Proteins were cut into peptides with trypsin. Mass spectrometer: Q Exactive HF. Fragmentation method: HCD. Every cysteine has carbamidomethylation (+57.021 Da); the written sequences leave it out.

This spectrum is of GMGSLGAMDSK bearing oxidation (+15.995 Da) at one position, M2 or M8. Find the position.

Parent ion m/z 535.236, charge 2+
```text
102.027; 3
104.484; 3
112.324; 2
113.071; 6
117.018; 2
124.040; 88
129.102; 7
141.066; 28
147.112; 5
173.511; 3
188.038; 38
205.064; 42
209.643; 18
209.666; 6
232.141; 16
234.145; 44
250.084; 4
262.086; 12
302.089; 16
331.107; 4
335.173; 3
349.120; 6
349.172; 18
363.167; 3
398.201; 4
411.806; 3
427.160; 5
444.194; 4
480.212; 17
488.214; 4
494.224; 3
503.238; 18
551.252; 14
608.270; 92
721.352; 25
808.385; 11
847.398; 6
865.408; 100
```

The ion evidence from b2 at 205.064, y6 at 608.270 and y9 at 865.408 matches a modified M2 and not a modification on M8. M2 is the site: GM[Oxidation]GSLGAMDSK.

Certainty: very high, 99%
Fragment ions: 147.112 [y1], 234.145 [y2], 349.172 [y3], 480.212 [y4], 551.252 [y5], 608.270 [y6], 721.352 [y7], 808.385 [y8], 865.408 [y9], 205.064 [b2], 262.086 [b3], 349.120 [b4], 129.102 [y1-H2O], 847.398 [y9-H2O], 141.066 [b2-CH4SO], 331.107 [b4-H2O], 398.201 [b5-CH4SO], 444.194 [b5-H2O], 503.238 [p-CH4SO^2+]